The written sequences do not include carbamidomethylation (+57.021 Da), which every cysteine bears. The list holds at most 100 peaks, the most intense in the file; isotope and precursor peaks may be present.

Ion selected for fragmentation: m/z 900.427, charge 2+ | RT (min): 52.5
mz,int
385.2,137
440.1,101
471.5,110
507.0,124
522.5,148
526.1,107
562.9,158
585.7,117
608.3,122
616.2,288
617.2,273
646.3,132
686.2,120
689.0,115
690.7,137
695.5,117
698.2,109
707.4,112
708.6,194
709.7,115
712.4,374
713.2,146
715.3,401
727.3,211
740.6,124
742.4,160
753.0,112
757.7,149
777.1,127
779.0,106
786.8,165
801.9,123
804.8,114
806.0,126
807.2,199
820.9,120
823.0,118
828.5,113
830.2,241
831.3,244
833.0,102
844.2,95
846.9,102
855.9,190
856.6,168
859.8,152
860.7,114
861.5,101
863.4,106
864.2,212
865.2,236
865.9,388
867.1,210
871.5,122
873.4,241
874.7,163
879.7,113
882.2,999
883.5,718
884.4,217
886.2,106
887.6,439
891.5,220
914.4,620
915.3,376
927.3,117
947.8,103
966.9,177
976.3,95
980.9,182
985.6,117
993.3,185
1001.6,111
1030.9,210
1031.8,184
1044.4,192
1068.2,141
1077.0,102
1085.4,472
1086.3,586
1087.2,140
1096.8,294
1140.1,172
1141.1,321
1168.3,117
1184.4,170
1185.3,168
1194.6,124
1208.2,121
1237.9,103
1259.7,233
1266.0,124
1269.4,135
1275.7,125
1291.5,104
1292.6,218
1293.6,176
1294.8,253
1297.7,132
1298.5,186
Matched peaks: 616.2 = y5, 715.3 = y6 +V, 830.2 = y7 +D, 993.3 = y8 +Y, 1269.4 = y10 +YI, 807.2 = b7, 1085.4 = b9 +YD, 1184.4 = b10 +V, 385.2 = b4-NH3, 891.5 = prec-H2O++
Ranking:
1. KDSAEYIYDVPEGWK [very likely, 90%]
PTMs: none
Elemental formula: C83H118N18O27
Monoisotopic mass: 1798.8414 Da
Share of listed intensity explained: 13%
Backbone bonds with an ion: 5 of 14
Measured neutral mass: 1798.839 Da
Order taken from the database: K1-E5, Y6-I7, P11-K15

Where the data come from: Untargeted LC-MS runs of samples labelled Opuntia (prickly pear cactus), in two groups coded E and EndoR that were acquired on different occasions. Digestion enzyme: trypsin. Fragmentation was done with CID. The fragment scans are low resolution (about ±0.5 m/z).